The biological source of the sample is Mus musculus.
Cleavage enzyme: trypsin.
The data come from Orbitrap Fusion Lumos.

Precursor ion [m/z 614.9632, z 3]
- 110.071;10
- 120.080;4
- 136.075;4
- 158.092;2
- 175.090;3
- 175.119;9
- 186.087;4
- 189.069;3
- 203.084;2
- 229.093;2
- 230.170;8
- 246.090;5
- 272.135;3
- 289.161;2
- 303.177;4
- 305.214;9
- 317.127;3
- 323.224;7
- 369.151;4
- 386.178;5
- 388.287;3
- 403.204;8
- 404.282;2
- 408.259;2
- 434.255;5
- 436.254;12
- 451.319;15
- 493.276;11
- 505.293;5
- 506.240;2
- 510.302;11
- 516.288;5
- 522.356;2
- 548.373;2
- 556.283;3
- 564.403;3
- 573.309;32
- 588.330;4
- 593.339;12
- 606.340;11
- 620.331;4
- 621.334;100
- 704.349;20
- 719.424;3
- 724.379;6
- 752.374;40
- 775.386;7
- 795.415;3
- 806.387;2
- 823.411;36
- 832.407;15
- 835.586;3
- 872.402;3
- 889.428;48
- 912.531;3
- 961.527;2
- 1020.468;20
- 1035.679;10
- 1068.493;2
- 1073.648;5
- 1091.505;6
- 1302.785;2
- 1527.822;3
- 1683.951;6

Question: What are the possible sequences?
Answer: [+304.2071]-MGQMAMGGAMGINNR, 99%

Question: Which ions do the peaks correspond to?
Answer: y1-NH3 = 158.092; internal MA-CO = 175.090; y1 = 175.119; internal GQ = 186.087; internal MG = 189.069; internal MA = 203.084; internal NN = 229.093; internal MGG = 246.090; y2-NH3 = 272.135; y2 = 289.161; cleaved tag = 305.214; internal GQM = 317.127; y3-NH3 = 386.178; y3 = 403.204; a1 = 408.259; b1 = 436.254; b2 = 493.276; y4 = 516.288; y5-NH3 = 556.283; y5 = 573.309; a3 = 593.339; b3 = 621.334; y6 = 704.349; a4 = 724.379; b4 = 752.374; y7 = 775.386; a5 = 795.415; b5-NH3 = 806.387; b5 = 823.411; y8 = 832.407; y9-NH3 = 872.402; y9 = 889.428; y10 = 1020.468; b8 = 1068.493; y11 = 1091.505

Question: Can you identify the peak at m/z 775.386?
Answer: The ion at m/z 775.386 is y7, corresponding to the last 7 residues (AMGINNR), charge 1+.

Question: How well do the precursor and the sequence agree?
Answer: Error in ppm: -0.9 (calculated m/z 614.9637).

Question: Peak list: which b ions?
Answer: b1, b2, b3, b4, b5 and b8.

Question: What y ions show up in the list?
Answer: y1, y2, y3, y4, y5, y6, y7, y8, y9, y10 and y11.